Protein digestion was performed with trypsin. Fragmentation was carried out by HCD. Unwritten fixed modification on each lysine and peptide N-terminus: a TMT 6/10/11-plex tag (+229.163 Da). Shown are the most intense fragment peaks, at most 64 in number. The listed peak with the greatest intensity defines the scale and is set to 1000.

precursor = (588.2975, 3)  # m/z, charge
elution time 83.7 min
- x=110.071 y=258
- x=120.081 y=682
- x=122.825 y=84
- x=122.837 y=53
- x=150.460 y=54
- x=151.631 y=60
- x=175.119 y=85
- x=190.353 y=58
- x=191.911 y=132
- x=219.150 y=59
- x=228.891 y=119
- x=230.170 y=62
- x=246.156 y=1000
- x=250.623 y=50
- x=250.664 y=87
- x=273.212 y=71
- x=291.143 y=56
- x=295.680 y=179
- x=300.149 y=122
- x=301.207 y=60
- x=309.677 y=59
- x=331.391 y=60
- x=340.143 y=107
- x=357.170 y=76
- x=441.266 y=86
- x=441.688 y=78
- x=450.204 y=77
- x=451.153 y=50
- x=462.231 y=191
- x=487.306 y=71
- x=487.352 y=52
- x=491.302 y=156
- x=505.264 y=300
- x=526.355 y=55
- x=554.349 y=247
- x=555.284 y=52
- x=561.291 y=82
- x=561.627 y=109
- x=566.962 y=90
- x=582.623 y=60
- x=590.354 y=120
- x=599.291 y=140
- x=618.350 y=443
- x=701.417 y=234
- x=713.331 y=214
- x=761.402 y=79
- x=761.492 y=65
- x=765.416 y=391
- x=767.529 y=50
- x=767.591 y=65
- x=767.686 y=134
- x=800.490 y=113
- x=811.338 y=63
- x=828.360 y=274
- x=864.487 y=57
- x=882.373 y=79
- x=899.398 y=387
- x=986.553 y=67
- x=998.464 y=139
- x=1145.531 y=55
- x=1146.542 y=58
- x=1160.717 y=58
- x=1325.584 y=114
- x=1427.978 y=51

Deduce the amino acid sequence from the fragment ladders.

The precursor at m/z 588.2975, charge 3+, has a neutral mass of 1761.871 Da.

Reading the y ions from the C-terminus, with water plus a proton (19.018) as the start:
y1 175.119: +156.101 = R
y2 246.156: +71.037 = A
y4 462.231: +216.075 = perhaps C + L/I, or D + T, or E + S (order unknown)
y5 599.291: +137.060 = H
y6 713.331: +114.040 = N
y7 828.360: +115.029 = D
y8 899.398: +71.038 = A
y9 998.464: +99.066 = V
y10 1145.531: +147.067 = F
Difference between MH+ and the last y ion: 617.35 = an unread stretch

From the N-terminus, the b series, with one proton (1.007) as its origin:
b1 301.207: +300.200 = A with the terminal +229.16
b3 505.264: +204.057 = perhaps C + T, or G + M(+15.99) (order unknown)
b4 618.350: +113.086 = L/I
b5 765.416: +147.066 = F
b6 864.487: +99.071 = V

That gives A[204.057 Da]LFVADNH[216.075 Da]AR; these steps do not settle the rest. Read L as L or I.

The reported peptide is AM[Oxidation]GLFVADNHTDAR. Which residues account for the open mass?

204.057 = M[Oxidation]G (calculated 204.057)
216.075 = TD (calculated 216.075)
The whole peptide comes to 1761.867 Da, against 1761.871 measured.

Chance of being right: 0.99
Labelled peaks:
110.07 immonium H
120.08 immonium F
175.12 y1
230.17 cleaved tag
246.16 y2
273.21 a1
291.14 y5-H2O²⁺
300.15 y5²⁺
301.21 b1
357.17 y6²⁺
441.27 b3-CH4SO
441.69 y8-NH3²⁺
450.20 y8²⁺
462.23 y4
505.26 b3
554.35 b4-CH4SO
566.96 precursor-CH4SO³⁺
582.62 precursor-NH3³⁺
590.35 a4
599.29 y5
618.35 b4
701.42 b5-CH4SO
713.33 y6
765.42 b5
800.49 b6-CH4SO
811.34 y7-NH3
828.36 y7
864.49 b6
882.37 y8-NH3
899.40 y8
986.55 b8-CH4SO
998.46 y9
1145.53 y10
1146.54 y10+i